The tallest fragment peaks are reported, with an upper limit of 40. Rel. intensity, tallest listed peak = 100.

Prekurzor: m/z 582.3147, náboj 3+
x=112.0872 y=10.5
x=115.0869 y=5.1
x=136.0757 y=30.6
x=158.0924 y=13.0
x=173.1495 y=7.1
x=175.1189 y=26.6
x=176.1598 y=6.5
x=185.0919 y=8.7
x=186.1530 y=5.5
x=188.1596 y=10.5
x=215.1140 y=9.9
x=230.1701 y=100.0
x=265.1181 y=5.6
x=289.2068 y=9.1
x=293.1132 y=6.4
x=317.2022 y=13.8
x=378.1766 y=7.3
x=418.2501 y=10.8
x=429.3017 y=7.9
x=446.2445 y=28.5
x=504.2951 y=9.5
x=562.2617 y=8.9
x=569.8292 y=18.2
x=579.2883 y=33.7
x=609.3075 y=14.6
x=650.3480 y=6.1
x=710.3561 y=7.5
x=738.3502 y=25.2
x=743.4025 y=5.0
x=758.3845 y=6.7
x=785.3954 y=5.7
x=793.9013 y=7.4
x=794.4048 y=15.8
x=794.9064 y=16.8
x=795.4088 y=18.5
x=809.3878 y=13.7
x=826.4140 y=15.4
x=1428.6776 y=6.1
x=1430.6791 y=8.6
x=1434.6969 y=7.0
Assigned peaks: y1 +R (175.1189) | y5 (579.2883) | y7²⁺ +AK[TMT6plex] (504.2951) | y9²⁺ +YE (650.3480) | b1 +[TMT6plex]-S (317.2022) | b2 +E (446.2445) | b3 +Y (609.3075) | b4 +E (738.3502) | b5 +A (809.3878) | y1-NH3 (158.0924) | y2-NH3 (215.1140) | y3-NH3 (378.1766) | y5-NH3 (562.2617) | a1 (289.2068) | a2 (418.2501) | a4 (710.3561) | int(PS) (185.0919) | int(EY-CO) (265.1181) | int(EY) (293.1132) | int(AK[TMT6plex]) (429.3017) | R-NH3 immonium (112.0872) | Y immonium (136.0757) | cleaved tag (230.1701)
Peptide: [TMT6plex]-SEYEAK[TMT6plex]PSYGR
Est. probability: 99%
PTMs: a TMT 6/10/11-plex tag on the N-terminus and a TMT 6/10/11-plex tag on K6
Formula: C72[13C]8H123N17[15N]2O24
Theoretical neutral mass: 1743.9197 Da
Share of listed intensity explained: 71%
Cleavages seen: 7 of 10
Source protein: Uncharacterized protein (KIW84_011824, A0A9D5BFW8)
Residues: 250-260
Taxon: Pisum sativum
Neutral mass: 1743.922 Da
Residues the ladder does not order: P7-G10

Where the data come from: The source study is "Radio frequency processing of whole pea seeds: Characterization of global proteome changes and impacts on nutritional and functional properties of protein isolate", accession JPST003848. Origin (species): Lathyrus oleraceus subsp. oleraceus. The sample: material: seed protein isolate. Protease used: trypsin. The spectra come from Q Exactive, and fragmentation was by HCD.